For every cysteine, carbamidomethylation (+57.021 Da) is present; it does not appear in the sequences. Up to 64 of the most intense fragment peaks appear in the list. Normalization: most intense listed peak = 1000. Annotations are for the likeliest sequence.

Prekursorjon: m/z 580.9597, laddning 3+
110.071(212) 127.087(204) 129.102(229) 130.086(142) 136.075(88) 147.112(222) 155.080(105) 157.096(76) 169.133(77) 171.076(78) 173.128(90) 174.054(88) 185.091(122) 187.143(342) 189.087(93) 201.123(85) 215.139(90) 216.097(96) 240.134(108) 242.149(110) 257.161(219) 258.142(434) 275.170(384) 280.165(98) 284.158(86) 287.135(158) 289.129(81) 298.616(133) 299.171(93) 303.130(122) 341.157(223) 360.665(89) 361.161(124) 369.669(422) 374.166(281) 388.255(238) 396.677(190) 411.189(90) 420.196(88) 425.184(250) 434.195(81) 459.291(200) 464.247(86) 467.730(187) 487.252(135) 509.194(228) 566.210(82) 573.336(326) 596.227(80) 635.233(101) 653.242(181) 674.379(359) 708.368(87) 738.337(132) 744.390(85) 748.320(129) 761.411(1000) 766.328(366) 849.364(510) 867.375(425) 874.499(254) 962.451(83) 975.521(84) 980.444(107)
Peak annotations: 147.112 -> y1 | 275.170 -> y2 | 388.255 -> y3 | 459.291 -> y4 | 573.336 -> y5 | 674.379 -> y6 | 761.411 -> y7 | 874.499 -> y8 | 155.080 -> b2 | 509.194 -> b5 | 566.210 -> b6 | 653.242 -> b7 | 766.328 -> b8 | 867.375 -> b9 | 434.195 -> b9^2 | 980.444 -> b10 | 129.102 -> y1-18 | 130.086 -> y1-17 | 257.161 -> y2-18 | 258.142 -> y2-17 | 744.390 -> y7-17 | 635.233 -> b7-18 | 748.320 -> b8-18 | 849.364 -> b9-18 | 425.184 -> b9-18^2 | 962.451 -> b10-18 | 127.087 -> a2 | 738.337 -> a8 | 171.076 -> internal ST-18 | 173.128 -> internal SL-28 | 187.143 -> internal LT-28 | 189.087 -> internal ST | 201.123 -> internal SL | 215.139 -> internal LT | 216.097 -> internal TN | 242.149 -> internal LQ | 287.135 -> internal TNA | 299.171 -> internal NAL | 303.130 -> internal STN | 374.166 -> internal STNA | 596.227 -> internal PGCHGS | 110.071 -> imm(H)
Peptide candidates:
  GPGCHGSLTLSTNALQK, probability 99%
Modifications: only the fixed ones
Molecular formula: C72H121N23O25S
Theoretical neutral mass: 1739.8625 Da
Bond coverage: 13 of 16
Neutral mass: 1739.857 Da

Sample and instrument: Fragmentation was carried out by HCD. Sample: chemically synthesised peptides.